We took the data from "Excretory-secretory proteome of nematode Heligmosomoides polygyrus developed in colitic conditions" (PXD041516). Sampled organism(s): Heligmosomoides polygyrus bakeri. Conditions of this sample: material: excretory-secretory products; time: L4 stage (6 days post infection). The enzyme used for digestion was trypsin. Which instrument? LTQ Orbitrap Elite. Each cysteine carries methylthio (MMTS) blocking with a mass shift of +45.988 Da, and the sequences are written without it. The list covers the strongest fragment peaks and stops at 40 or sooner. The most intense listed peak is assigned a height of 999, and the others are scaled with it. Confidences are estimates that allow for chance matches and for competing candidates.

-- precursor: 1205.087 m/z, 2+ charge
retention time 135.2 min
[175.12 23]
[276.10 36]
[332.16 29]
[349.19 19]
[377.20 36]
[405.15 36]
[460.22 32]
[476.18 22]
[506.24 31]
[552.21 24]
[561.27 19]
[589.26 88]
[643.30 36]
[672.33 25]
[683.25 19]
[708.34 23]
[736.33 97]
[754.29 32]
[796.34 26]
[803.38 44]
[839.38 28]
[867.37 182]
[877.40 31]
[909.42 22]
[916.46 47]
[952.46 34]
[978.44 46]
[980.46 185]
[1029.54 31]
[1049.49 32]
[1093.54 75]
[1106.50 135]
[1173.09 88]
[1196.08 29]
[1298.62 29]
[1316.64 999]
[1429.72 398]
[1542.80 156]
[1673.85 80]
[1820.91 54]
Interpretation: LAM(ox)QEFMILPIGATSFHEAMR 0.99
Chemical formula: C107H169N27O30S3
Monoisotopic mass: 2408.1691 Da
Matched intensity: 95%
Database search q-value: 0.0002
Source protein: Enolase (HPBE_LOCUS19274, A0A183GB30)
Residues whose order the peaks leave open: L1-M3, P10-I11, S15-F16, A19-M20
Interpreted peaks: y1 at 175.12 | y3 at 377.20 | y4 at 506.24 | y5 at 643.30 | y7 at 877.40 | y8 at 978.44 | y9 at 1049.49 | y10 at 1106.50 | y12 at 1316.64 | y13 at 1429.72 | y14 at 1542.80 | y15 at 1673.85 | y16 at 1820.91 | b3 at 332.16 | b4 at 460.22 | b5 at 589.26 | b6 at 736.33 | b7 at 867.37 | b8 at 980.46 | b9 at 1093.54 | b6-CH4SO at 672.33 | b7-CH4SO at 803.38 | b8-CH4SO at 916.46 | b9-CH4SO at 1029.54 | a5 at 561.27 | a6 at 708.34 | a7 at 839.38 | a8 at 952.46 | parent-CH4SO 2+ at 1173.09 | parent-H2O 2+ at 1196.08 | internal-M(ox)Q at 276.10 | internal-AM(ox)QE at 476.18 | internal-M(ox)QEF at 552.21